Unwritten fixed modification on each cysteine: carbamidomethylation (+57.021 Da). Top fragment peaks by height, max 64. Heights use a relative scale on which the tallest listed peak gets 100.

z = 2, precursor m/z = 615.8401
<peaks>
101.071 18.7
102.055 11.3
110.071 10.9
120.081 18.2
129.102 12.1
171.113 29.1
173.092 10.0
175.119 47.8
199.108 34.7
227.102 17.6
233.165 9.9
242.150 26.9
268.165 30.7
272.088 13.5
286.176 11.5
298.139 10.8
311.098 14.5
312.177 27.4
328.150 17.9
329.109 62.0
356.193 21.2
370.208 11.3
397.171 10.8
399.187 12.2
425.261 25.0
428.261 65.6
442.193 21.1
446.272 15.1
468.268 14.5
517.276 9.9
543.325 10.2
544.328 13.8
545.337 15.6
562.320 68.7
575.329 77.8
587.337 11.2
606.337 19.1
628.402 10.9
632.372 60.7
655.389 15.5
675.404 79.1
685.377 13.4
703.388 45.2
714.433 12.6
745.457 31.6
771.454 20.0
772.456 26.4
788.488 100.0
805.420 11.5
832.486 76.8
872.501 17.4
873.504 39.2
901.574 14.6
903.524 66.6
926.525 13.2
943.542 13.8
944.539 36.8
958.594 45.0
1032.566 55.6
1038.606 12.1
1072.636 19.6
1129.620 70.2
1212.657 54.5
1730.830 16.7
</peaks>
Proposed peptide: TPEASISVALSR - 99%
Calculated monoisotopic mass: 1229.6616 Da; Error: +3.3 ppm; Bond coverage: 9 of 11; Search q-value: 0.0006
Peak labels:
mz,ion
102.055,imm. E
171.113,a2
175.119,y1
199.108,b2
298.139,int(PEA)
328.150,b3
399.187,b4
428.261,y4-H2O
446.272,y4
545.337,y5
632.372,y6
745.457,y7
832.486,y8
903.524,y9
1032.566,y10
1129.620,y11

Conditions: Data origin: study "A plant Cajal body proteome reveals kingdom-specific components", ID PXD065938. Organism(s): Nicotiana benthamiana. Sample details: material: leaf nuclear fractions and isolated Cajal bodies; extract: fluorescence-activated sorted nuclei and particles, crosslink reversed; method: label-free, Orbitrap Exploris 480, top20 HCD; pooled peak list. Cleaved with trypsin. Fragment m/z values are singly charged equivalents where a charge could be assigned, and as recorded otherwise.